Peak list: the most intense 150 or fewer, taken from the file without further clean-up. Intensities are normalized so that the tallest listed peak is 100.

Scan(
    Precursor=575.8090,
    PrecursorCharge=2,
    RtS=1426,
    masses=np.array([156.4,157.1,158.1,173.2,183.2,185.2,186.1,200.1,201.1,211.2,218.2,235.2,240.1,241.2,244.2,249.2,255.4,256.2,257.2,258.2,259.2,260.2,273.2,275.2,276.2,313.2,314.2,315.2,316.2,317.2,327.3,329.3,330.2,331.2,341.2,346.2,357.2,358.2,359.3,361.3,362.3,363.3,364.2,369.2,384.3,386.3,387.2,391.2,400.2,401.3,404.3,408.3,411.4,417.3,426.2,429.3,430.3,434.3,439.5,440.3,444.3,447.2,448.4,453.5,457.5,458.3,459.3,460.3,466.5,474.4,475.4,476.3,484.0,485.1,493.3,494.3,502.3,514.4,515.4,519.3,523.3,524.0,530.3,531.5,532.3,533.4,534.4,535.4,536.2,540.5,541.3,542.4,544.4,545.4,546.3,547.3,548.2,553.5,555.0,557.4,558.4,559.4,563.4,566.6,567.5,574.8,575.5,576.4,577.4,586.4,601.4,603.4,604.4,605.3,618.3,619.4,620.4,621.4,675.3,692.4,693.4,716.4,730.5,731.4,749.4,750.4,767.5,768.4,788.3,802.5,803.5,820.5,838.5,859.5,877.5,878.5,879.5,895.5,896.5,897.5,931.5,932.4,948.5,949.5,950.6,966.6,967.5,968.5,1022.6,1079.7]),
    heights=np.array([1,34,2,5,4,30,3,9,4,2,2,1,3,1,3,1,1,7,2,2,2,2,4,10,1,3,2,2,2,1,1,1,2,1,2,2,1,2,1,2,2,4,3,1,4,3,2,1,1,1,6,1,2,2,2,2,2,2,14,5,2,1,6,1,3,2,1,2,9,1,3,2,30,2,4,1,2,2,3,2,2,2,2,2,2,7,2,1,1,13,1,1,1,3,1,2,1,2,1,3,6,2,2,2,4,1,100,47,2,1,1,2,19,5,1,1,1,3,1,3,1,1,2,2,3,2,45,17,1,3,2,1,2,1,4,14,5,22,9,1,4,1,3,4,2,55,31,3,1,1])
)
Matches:
  ALAQYAEEKK [99%]
Modifications: none; Formula: C51H83N13O17; Calculated mass: 1149.6030 Da; Precursor mass error: +0.4 ppm; Intensity explained: 50%; Bond coverage: 8 of 9; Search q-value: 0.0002; Measured neutral mass: 1149.603 Da
Interpreted peaks: 157.1 -> a2, 185.2 -> b2, 256.2 -> b3, 275.2 -> y2, 384.3 -> b4, 386.3 -> y3-H2O, 404.3 -> y3, 448.4 -> y7++, 484.0 -> y8++, 530.3 -> b5-NH3, 533.4 -> y4, 534.4 -> y4 13C, 540.5 -> y9++, 547.3 -> b5, 586.4 -> y5-H2O, 601.4 -> b6-NH3, 604.4 -> y5, 605.3 -> y5 13C, 749.4 -> y6-H2O, 767.5 -> y6, 768.4 -> y6 13C, 859.5 -> b8-NH3, 877.5 -> y7-H2O, 878.5 -> y7-NH3, 879.5 -> y7-NH3 13C, 895.5 -> y7, 896.5 -> y7 13C, 948.5 -> y8-H2O, 949.5 -> y8-NH3, 950.6 -> y8-NH3 13C, 966.6 -> y8, 967.5 -> y8 13C, 1079.7 -> y9

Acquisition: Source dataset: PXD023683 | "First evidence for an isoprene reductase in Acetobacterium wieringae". Sample conditions: organism: enrichment culture (Acetobacterium wieringae and Comamonas sp.); material: cells; medium: H2/bicarbonate minimal medium; treatment: no isoprene; time: 10 days. Digestion was done with trypsin. The spectra come from Orbitrap Fusion Lumos, and fragmentation was by HCD. The fragment scans are low resolution (about ±0.5 m/z).